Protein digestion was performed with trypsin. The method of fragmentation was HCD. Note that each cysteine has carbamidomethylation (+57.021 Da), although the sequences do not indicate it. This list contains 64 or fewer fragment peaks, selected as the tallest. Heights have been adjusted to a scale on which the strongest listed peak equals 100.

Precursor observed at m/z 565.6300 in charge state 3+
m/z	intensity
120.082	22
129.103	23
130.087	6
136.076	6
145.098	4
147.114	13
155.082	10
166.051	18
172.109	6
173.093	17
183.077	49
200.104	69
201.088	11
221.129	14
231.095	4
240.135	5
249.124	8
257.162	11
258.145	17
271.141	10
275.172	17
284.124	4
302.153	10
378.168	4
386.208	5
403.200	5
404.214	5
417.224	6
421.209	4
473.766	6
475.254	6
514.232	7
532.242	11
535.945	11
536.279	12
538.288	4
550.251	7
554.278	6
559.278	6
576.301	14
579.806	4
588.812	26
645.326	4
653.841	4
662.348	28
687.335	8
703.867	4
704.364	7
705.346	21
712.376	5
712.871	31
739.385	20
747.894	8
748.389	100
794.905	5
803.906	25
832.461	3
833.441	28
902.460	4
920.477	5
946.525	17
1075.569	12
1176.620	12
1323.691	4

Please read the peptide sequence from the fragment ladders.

Taking the precursor at m/z 565.6300 with its charge of 3+, we get a neutral mass of 1693.868 Da.

y-ion ladder, read starting at the C-terminus, from H2O plus a proton (19.018):
y1 147.114: +128.096 = K
y2 275.172: +128.058 = Q
y3 404.214: +129.042 = E
y4 475.254: +71.040 = A
y5 576.301: +101.047 = T
y6 705.346: +129.045 = maybe E
y7 833.441: +128.095 = K
y8 946.525: +113.084 = L/I
y9 1075.569: +129.044 = E
y10 1176.620: +101.051 = T
y11 1323.691: +147.071 = F
From the last y ion up to MH+: 371.18 = residues left unassigned

Stepping through the b ions from the N-terminus, beginning from a proton (1.007):
b2 200.104: +199.097 = a gap (could be A + Q, in either order)
b3 271.141: +71.037 = A

From b 271.141, y 1323.691 and the neutral mass: 101.05 = T

That gives (199.097 Da)ATFTELK(129.045 Da)TAEQK; these steps do not settle the rest. L is written for L/I.

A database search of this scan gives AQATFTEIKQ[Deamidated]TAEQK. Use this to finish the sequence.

AQ accounts for the 199.097 gap (calc. 199.096).
Q[Deamidated] accounts for the 129.045 gap (calc. 129.043).
Its calculated mass is 1693.852 Da, and the precursor gives 1693.868.

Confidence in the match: firm
Fragment matches: 147.114 -> y1, 275.172 -> y2, 404.214 -> y3, 475.254 -> y4, 576.301 -> y5, 705.346 -> y6, 833.441 -> y7, 417.224 -> y7 2+, 946.525 -> y8, 473.766 -> y8 2+, 1075.569 -> y9, 538.288 -> y9 2+, 1176.620 -> y10, 588.812 -> y10 2+, 1323.691 -> y11, 662.348 -> y11 2+, 712.871 -> y12 2+, 748.389 -> y13 2+, 200.104 -> b2, 271.141 -> b3, 129.103 -> y1-H2O, 130.087 -> y1-NH3, 257.162 -> y2-H2O, 258.145 -> y2-NH3, 386.208 -> y3-H2O, 559.278 -> y5-NH3, 687.335 -> y6-H2O, 579.806 -> y10-H2O 2+, 703.867 -> y12-H2O 2+, 704.364 -> y12-NH3 2+, 739.385 -> y13-H2O 2+, 803.906 -> y14-NH3 2+, 183.077 -> b2-NH3, 172.109 -> a2, 145.098 -> internal-AT-CO, 155.082 -> internal-AT-H2O, 173.093 -> internal-AT, 201.088 -> internal-AE, 221.129 -> internal-TF-CO, 249.124 -> internal-TF, 378.168 -> internal-FTE, 421.209 -> internal-ATFT, 120.082 -> imm. F